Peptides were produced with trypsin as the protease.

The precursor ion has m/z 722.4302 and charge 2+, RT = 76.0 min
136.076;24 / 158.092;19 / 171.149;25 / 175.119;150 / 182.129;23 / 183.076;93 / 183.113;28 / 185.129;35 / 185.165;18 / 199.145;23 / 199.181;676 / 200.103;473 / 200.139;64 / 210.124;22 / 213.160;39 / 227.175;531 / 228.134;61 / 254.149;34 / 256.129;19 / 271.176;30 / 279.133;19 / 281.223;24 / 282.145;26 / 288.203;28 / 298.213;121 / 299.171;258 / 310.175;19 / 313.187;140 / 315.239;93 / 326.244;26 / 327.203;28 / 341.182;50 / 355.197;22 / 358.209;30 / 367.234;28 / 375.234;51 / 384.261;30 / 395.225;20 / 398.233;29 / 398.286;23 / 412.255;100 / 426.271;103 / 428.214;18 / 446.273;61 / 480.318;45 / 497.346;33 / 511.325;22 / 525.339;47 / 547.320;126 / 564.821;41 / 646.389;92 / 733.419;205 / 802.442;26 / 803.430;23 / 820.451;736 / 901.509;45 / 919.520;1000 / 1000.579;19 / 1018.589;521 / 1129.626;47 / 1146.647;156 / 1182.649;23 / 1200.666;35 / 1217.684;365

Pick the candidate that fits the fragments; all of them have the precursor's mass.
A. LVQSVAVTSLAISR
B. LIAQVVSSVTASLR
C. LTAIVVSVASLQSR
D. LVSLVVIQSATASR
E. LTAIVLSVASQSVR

B fits best.

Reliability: firm
Assigned peaks:
mz,ion
158.09,y1-17
171.15,int VV-28
175.12,y1
185.13,int IA
199.15,int VV
199.18,a2
200.10,int AQ
200.14,int QV-28
227.18,b2
228.13,int QV
271.18,y2-17
288.20,y2
298.21,b3
299.17,int AQV
313.19,int IAQ
327.20,int QVV
358.21,y3-17
375.23,y3
412.26,int IAQV
426.27,b4
446.27,y4
497.35,a5
525.34,b5
547.32,y5
564.82,y11-18(2+)
646.39,y6
733.42,y7
802.44,y8-18
803.43,y8-17
820.45,y8
901.51,y9-18
919.52,y9
1000.58,y10-18
1018.59,y10
1129.63,y11-17
1146.65,y11
1200.67,y12-17
1217.68,y12